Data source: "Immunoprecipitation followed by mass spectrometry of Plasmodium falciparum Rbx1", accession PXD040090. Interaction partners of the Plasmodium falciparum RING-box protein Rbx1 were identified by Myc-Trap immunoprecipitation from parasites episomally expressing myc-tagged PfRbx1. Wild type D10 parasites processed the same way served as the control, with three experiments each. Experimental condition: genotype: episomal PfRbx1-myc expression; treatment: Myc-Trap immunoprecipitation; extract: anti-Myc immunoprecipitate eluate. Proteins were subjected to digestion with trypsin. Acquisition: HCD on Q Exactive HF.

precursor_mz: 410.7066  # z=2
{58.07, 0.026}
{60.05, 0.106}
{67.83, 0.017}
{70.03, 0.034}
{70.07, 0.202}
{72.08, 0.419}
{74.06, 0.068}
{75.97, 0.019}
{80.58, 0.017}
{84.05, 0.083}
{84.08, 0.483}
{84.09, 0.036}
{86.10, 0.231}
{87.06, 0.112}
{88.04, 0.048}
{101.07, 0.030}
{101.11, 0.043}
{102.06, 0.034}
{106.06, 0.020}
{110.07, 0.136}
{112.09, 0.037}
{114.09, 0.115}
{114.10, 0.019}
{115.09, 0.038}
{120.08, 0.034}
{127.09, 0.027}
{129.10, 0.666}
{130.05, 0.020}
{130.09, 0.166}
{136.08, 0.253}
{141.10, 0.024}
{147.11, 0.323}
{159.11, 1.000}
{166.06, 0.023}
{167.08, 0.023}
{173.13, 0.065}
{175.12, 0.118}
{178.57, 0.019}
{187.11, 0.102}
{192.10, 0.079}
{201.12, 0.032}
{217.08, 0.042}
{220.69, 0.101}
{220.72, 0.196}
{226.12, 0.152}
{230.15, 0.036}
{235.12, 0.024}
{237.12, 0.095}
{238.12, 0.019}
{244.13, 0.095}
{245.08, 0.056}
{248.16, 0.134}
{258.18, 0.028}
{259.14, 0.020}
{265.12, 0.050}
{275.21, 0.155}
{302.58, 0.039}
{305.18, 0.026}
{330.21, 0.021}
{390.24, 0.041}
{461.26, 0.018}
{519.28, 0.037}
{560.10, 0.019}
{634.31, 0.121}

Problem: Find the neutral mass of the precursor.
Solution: 819.399 Da, found by subtracting 1.00728 from the m/z and multiplying the difference by 2.

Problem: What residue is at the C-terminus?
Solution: Lysine, written K.

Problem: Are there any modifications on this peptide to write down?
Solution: None.

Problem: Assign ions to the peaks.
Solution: 147.11: y1 +K | 390.24: y3 +KD | 519.28: y4 +E | 634.31: y5 +D | 187.11: b2 +SV | 129.10: y1-18 | 130.09: y1-17 | 244.13: y2-18 | 60.05: a1 | 159.11: a2 | 72.08: immonium V | 84.05: immonium E-18 | 84.08: immonium K-17 | 88.04: immonium D | 101.11: immonium K | 102.06: immonium E

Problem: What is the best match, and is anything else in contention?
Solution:
- SVDEKDK [fairly high]

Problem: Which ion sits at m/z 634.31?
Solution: Ion y5 is the peak at m/z 634.31: the last 5 residues (DEKDK), charge 1+.